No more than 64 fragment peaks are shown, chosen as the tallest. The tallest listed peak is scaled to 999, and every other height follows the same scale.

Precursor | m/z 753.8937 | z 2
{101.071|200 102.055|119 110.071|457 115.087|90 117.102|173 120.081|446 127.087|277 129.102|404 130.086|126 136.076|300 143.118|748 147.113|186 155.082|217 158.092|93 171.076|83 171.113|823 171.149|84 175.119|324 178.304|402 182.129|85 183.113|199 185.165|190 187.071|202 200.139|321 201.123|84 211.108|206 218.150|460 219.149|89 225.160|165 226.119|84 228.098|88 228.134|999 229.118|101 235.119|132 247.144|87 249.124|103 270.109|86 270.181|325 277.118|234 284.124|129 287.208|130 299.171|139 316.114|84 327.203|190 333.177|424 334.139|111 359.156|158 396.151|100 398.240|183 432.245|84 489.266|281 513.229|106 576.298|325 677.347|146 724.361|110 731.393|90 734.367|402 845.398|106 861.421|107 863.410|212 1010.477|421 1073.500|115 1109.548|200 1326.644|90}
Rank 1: AVVQVFEGTSGVDAK 99%
Formula: C66H107N17O23 | Theoretical neutral mass: 1505.7726 Da | Mass error: +0.2 ppm | Intensity explained: 65% | Measured neutral mass: 1505.773 Da
Fragment ions: y1 = 147.11; y2 = 218.15; y3 = 333.18; y4 = 432.25; y5 = 489.27; y6 = 576.30; y7 = 677.35; y8 = 734.37; y9 = 863.41; y10 = 1010.48; y11 = 1109.55; b2 = 171.11; b3 = 270.18; b4 = 398.24; y1-H2O = 129.10; y1-NH3 = 130.09; y2-H2O = 200.14; y2-NH3 = 201.12; y9-H2O = 845.40; a2 = 143.12; EG internal = 187.07; VF-CO internal = 219.15; VQ internal = 228.13; VF internal = 247.14; FE-CO internal = 249.12; FE internal = 277.12; VVQ internal = 327.20; FEG internal = 334.14; SGVD internal = 359.16; immonium Q = 101.07; immonium E = 102.06; immonium F = 120.08

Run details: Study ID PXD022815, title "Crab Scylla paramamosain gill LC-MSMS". Biological source: Scylla paramamosain. The proteins were cleaved with trypsin. Fragmentation: HCD; instrument: Orbitrap Fusion Lumos.